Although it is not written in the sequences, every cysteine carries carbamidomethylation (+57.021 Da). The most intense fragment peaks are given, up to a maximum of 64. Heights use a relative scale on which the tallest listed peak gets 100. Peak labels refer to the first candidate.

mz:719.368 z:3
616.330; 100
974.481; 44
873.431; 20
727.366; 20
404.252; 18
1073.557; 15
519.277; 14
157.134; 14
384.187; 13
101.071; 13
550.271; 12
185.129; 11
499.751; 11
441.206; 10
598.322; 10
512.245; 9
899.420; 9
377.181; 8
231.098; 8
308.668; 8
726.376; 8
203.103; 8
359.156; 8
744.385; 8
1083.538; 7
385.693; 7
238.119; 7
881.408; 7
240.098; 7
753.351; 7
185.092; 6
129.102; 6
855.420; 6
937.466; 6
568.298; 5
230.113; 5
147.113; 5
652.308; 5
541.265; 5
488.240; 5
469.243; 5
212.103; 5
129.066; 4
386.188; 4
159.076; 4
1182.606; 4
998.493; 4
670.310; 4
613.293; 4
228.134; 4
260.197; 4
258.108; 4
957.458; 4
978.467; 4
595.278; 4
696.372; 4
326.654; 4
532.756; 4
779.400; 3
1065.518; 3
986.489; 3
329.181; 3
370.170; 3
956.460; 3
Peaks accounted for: 616.33 -> y6 | 974.48 -> y9 | 873.43 -> y8 | 727.37 -> y7-NH3 | 404.25 -> y4 | 1073.56 -> y10 | 519.28 -> y5 | 157.13 -> a2 | 384.19 -> internal PSAQ | 101.07 -> Imm-Q | 185.13 -> b2 | 598.32 -> y6-H2O | 512.25 -> internal PSAQQ | 231.10 -> internal TE | 308.67 -> y6++ | 726.38 -> y7-H2O | 203.10 -> internal TE-CO | 359.16 -> internal TEQ | 744.39 -> y7 | 1083.54 -> b11 | 240.10 -> internal EQ-H2O | 185.09 -> internal PS | 129.10 -> y1-H2O | 855.42 -> y8-H2O | 937.47 -> b10-H2O | 568.30 -> b6 | 230.11 -> internal QT | 147.11 -> y1 | 212.10 -> internal QT-H2O | 159.08 -> internal SA | 1182.61 -> b12 | 613.29 -> internal PSAQQT | 228.13 -> internal QV | 260.20 -> y2 | 258.11 -> internal EQ | 957.46 -> y9-NH3 | 696.37 -> b7 | 779.40 -> b8-H2O | 1065.52 -> b11-H2O | 986.49 -> y19++ | 329.18 -> internal TQV | 956.46 -> y9-H2O
Matches: {"LAPSAQQTGTQVTEQPDGSLK": "almost certain, 99%"}
Modified residues: none; Calculated monoisotopic mass: 2155.0757 Da; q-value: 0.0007; Protein: YMGG-like Gly-zipper family protein (C7S16_2540, A0AAW9CZ08); Protein's organism: Burkholderia thailandensis

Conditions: Species listed for the study: Homo sapiens and Burkholderia thailandensis. Sample conditions: extract: total lysate (input); fraction: gel band 9. Proteins were cut into peptides with trypsin. For these measurements the instrument was Q Exactive.